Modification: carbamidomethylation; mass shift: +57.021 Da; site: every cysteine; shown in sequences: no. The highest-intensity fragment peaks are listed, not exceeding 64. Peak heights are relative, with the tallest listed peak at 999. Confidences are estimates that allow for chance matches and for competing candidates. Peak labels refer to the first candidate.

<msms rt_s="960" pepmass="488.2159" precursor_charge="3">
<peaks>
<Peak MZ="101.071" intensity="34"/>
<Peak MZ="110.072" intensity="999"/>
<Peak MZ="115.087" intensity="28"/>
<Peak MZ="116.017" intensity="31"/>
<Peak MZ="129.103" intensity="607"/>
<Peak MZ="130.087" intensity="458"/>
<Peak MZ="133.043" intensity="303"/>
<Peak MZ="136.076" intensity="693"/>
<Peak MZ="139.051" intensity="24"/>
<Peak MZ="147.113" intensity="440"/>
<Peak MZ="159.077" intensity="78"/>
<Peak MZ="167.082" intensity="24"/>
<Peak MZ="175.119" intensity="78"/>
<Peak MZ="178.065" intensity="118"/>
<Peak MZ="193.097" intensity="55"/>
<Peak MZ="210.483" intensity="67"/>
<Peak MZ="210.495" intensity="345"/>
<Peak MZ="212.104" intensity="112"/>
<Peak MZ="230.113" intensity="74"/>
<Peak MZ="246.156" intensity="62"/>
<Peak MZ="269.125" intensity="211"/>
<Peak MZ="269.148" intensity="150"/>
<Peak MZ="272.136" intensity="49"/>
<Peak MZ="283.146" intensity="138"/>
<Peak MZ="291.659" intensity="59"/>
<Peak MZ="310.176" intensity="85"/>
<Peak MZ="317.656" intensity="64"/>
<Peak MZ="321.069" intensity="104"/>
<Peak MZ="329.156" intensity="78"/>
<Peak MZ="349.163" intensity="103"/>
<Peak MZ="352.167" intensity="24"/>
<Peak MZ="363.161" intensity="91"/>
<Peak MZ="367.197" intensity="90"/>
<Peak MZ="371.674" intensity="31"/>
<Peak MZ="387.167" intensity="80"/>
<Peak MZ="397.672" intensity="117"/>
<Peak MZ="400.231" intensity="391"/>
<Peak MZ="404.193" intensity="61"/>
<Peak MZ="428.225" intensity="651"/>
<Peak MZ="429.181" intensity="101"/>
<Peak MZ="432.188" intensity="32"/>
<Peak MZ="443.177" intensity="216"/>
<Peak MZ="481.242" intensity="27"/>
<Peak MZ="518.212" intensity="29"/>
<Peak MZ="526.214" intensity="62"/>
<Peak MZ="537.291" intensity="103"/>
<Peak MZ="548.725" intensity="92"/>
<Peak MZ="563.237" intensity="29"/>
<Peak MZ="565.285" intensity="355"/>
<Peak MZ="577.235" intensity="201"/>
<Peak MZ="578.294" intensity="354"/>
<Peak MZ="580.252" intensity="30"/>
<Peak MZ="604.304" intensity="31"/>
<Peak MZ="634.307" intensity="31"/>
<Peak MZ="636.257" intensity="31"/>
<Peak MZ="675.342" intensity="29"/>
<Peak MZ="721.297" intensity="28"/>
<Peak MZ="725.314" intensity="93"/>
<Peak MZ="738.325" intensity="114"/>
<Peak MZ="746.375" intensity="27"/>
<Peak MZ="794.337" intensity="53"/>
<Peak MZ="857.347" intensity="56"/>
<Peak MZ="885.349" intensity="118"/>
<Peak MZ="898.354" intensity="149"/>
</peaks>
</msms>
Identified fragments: 147.113 -> y(1), 310.176 -> y(2), 367.197 -> y(3), 481.242 -> y(4), 578.294 -> y(5), 738.325 -> y(6), 898.354 -> y(7), 518.212 -> y(8)++, 272.136 -> b(2), 329.156 -> b(3), 428.225 -> b(4), 565.285 -> b(5), 283.146 -> b(5)++, 725.314 -> b(6), 363.161 -> b(6)++, 885.349 -> b(7), 443.177 -> b(7)++, 548.725 -> b(9)++, 577.235 -> b(10)++, 129.103 -> y(1)-H2O, 130.087 -> y(1)-NH3, 721.297 -> y(6)-NH3, 400.231 -> a(4), 537.291 -> a(5), 857.347 -> a(7), 212.104 -> int PN, 269.125 -> int PNG, 321.069 -> int CC, 432.188 -> int PNGY, 110.072 -> immonium H, 133.043 -> immonium C(cam), 136.076 -> immonium Y
Peptide: RDGVHCCPNGYK (confident)
PTMs: only the fixed ones
Theoretical neutral mass: 1461.6242 Da
Intensity explained: 78%
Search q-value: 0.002
Neutral mass: 1461.626 Da
Specificity: one end was not made by the enzyme

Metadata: Derived from Macrostomum lignano. Experimental condition: strain: DV1; material: tail tissue; extract: deglycosylated. The peptides come from proteins digested with trypsin. The fragmentation method was HCD, and the measurements were made on Q Exactive.